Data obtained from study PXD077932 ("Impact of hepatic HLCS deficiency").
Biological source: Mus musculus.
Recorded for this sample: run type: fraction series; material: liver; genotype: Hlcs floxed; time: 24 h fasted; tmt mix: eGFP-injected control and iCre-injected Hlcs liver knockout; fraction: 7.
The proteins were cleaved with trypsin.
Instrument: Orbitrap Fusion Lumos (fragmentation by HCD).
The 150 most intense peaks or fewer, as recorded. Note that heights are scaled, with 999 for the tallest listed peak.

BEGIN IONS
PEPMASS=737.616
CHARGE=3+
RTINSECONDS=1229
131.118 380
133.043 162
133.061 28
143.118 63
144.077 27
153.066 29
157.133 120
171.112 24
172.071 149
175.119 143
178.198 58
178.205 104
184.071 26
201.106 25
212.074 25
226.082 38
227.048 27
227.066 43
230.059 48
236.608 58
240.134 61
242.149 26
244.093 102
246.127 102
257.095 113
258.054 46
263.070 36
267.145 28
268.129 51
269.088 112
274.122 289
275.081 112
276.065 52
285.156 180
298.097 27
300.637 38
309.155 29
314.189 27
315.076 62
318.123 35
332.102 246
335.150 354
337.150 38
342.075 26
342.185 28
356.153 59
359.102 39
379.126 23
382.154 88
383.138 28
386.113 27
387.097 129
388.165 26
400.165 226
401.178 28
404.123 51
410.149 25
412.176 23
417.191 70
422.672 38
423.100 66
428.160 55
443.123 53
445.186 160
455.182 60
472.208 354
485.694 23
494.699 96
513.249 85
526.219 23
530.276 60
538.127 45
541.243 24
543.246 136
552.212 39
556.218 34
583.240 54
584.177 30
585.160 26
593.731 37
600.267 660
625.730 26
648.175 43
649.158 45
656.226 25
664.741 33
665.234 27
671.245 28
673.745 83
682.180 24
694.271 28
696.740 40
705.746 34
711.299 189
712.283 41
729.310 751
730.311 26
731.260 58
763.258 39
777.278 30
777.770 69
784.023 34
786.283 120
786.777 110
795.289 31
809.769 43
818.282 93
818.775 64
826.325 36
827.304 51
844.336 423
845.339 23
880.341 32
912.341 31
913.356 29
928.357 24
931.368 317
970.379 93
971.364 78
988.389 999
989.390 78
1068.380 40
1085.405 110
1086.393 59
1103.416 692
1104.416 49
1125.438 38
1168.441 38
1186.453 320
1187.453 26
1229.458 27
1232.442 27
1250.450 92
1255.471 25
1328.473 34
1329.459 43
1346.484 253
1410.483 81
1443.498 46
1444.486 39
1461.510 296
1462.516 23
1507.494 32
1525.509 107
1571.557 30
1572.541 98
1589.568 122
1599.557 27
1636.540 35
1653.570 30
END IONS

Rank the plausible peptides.
LC[+57.0215]NGIQDC[+57.0215]M[+15.9949]DGSDEGAHC[+57.0215]R
Reliability: confident, 99%
Runners-up: nothing close

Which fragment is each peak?
988.389 = y9; 729.310 = y6; 1103.416 = y10; 600.267 = y5; 844.336 = y7; 335.150 = y2; 472.208 = y3; 1186.453 = y11-CH4SO; 931.368 = y8; 1461.510 = y13-CH4SO; 274.122 = b2; 1346.484 = y12-CH4SO; 332.102 = int. C[+57.0215]NG; 711.299 = y6-H2O; 285.156 = int. NGI; 133.043 = immonium C(cam); 445.186 = b4; 172.071 = int. NG; 175.119 = y1; 543.246 = y4; 1589.568 = y14-CH4SO; 275.081 = int. C[+57.0215]N; 1085.405 = y10-H2O; 1525.509 = y13; 244.093 = int. QD; 246.127 = a2; 494.699 = y9++; 818.282 = y14-H2O++; 970.379 = y9-H2O; 1250.450 = y11; 673.745 = y12-CH4SO++; 1410.483 = y12; 971.364 = y9-NH3; 989.390 = y9 M+1; 417.191 = a4; 423.100 = int. DC[+57.0215]M[+15.9949]; 143.118 = int. GI-CO; 455.182 = y3-NH3; 1086.393 = y10-NH3; 356.153 = y6-H2O++; 236.608 = y3++; 731.260 = y13-CH4SO++; 428.160 = b4-NH3; 583.240 = y5-NH3; 276.065 = int. DC[+57.0215]; 404.123 = int. QDC[+57.0215]; 1104.416 = y10 M+1; 538.127 = int. DC[+57.0215]M[+15.9949]D; 712.283 = y6-NH3; 696.740 = y12-H2O++; 552.212 = y10++; 763.258 = y13++; 300.637 = y5++; 422.672 = y7++; 593.731 = y11-CH4SO++; 263.070 = int. M[+15.9949]D; 826.325 = y7-H2O; 318.123 = y2-NH3; 1636.540 = y14-NH3; 705.746 = y12++; 880.341 = y16-CH4SO++; 1507.494 = y13-H2O; 912.341 = y16++; 1653.570 = y14; 913.356 = y8-H2O; 298.097 = int. HC[+57.0215]; 144.077 = int. NG-CO; 1232.442 = y11-H2O; 388.165 = b3; 1187.453 = y11-CH4SO M+1; 242.149 = int. IQ; 730.311 = y6 M+1; 625.730 = y11++; 541.243 = b5-NH3; 171.112 = int. GI; 1462.516 = y13-CH4SO M+1; 845.339 = y7 M+1; 485.694 = y9-H2O++; 526.219 = y4-NH3

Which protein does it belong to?
Prolow-density lipoprotein receptor-related protein 1 (Lrp1, Q91ZX7), residues 92 to 110.

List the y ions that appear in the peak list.
y1, y2, y3, y4, y5, y6, y7, y8, y9, y10, y11, y12, y13, y14 and y16.

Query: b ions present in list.
b2, b3 and b4.